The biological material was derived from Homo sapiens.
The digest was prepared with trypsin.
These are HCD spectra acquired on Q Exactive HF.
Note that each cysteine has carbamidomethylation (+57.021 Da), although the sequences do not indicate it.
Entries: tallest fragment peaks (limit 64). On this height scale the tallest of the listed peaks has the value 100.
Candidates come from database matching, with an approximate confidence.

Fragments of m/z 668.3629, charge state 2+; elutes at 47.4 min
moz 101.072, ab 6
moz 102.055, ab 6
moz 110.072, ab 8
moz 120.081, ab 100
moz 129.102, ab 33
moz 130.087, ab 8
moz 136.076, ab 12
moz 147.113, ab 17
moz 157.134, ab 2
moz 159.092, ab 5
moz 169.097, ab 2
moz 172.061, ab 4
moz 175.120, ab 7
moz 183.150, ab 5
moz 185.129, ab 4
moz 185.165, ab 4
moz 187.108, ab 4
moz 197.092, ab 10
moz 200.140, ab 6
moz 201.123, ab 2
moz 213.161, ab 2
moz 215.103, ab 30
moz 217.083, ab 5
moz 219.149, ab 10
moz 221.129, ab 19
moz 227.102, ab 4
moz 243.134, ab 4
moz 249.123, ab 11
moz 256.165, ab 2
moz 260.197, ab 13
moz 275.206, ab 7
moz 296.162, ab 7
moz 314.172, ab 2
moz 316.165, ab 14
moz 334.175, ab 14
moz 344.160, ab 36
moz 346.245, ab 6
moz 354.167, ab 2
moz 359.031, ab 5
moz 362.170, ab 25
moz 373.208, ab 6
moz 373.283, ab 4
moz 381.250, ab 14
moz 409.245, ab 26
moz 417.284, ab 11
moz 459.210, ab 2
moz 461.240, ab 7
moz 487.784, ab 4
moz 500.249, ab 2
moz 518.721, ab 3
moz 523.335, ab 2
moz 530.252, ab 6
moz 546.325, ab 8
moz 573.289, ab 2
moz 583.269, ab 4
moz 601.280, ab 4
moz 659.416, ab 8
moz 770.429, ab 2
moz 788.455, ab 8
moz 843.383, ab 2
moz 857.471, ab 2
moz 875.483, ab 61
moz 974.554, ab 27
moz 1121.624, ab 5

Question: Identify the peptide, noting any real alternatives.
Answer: [Acetyl]-ATFVSELEAAKK [firm]

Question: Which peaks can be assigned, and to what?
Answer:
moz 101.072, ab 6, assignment none
moz 102.055, ab 6, assignment imm(E)
moz 110.072, ab 8, assignment none
moz 120.081, ab 100, assignment imm(F)
moz 129.102, ab 33, assignment y1-H2O
moz 130.087, ab 8, assignment y1-NH3
moz 136.076, ab 12, assignment none
moz 147.113, ab 17, assignment y1
moz 157.134, ab 2, assignment none
moz 159.092, ab 5, assignment none
moz 169.097, ab 2, assignment none
moz 172.061, ab 4, assignment none
moz 175.120, ab 7, assignment none
moz 183.150, ab 5, assignment none
moz 185.129, ab 4, assignment none
moz 185.165, ab 4, assignment none
moz 187.108, ab 4, assignment a2
moz 197.092, ab 10, assignment b2-H2O
moz 200.140, ab 6, assignment internal-AK
moz 201.123, ab 2, assignment none
moz 213.161, ab 2, assignment none
moz 215.103, ab 30, assignment b2
moz 217.083, ab 5, assignment internal-SE
moz 219.149, ab 10, assignment none
moz 221.129, ab 19, assignment internal-TF-CO
moz 227.102, ab 4, assignment none
moz 243.134, ab 4, assignment internal-EL
moz 249.123, ab 11, assignment internal-TF
moz 256.165, ab 2, assignment none
moz 260.197, ab 13, assignment none
moz 275.206, ab 7, assignment y2
moz 296.162, ab 7, assignment internal-LEA-H2O
moz 314.172, ab 2, assignment internal-LEA
moz 316.165, ab 14, assignment none
moz 334.175, ab 14, assignment a3
moz 344.160, ab 36, assignment b3-H2O
moz 346.245, ab 6, assignment y3
moz 354.167, ab 2, assignment none
moz 359.031, ab 5, assignment none
moz 362.170, ab 25, assignment b3
moz 373.208, ab 6, assignment none
moz 373.283, ab 4, assignment none
moz 381.250, ab 14, assignment none
moz 409.245, ab 26, assignment none
moz 417.284, ab 11, assignment y4
moz 459.210, ab 2, assignment internal-SELE
moz 461.240, ab 7, assignment b4
moz 487.784, ab 4, assignment y9²⁺
moz 500.249, ab 2, assignment none
moz 518.721, ab 3, assignment none
moz 523.335, ab 2, assignment none
moz 530.252, ab 6, assignment none
moz 546.325, ab 8, assignment y5
moz 573.289, ab 2, assignment none
moz 583.269, ab 4, assignment none
moz 601.280, ab 4, assignment none
moz 659.416, ab 8, assignment y6
moz 770.429, ab 2, assignment none
moz 788.455, ab 8, assignment y7
moz 843.383, ab 2, assignment none
moz 857.471, ab 2, assignment y8-H2O
moz 875.483, ab 61, assignment y8
moz 974.554, ab 27, assignment y9
moz 1121.624, ab 5, assignment y10

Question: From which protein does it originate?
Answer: Transcriptional adapter 1 (TADA1, Q96BN2), residues 2 to 13.

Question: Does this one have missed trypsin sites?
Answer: Missed cleavages: 1; C-terminal to K11.